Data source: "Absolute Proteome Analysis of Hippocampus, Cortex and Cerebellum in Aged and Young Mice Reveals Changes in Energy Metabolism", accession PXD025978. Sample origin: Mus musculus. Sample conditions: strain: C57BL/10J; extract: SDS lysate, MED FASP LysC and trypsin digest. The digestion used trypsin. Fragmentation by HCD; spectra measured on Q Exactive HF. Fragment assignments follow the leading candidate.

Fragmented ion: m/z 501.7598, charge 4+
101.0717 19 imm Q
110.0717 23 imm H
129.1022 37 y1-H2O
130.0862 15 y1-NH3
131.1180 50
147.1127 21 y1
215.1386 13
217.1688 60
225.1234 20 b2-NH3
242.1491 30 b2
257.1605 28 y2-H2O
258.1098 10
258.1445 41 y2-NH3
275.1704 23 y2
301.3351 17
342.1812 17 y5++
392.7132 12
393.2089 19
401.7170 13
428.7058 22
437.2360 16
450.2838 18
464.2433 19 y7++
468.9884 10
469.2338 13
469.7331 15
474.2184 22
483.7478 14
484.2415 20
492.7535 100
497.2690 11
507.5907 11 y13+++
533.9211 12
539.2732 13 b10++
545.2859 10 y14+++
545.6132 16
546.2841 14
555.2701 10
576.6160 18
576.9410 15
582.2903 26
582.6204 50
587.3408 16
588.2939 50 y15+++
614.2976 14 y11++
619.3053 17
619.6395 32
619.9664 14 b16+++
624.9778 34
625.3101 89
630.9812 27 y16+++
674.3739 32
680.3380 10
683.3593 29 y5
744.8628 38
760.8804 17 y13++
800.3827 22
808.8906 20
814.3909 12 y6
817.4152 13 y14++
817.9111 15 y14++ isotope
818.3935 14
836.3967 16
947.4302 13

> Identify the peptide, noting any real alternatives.
LQELHRAGGDLMHRDQK, probability 99%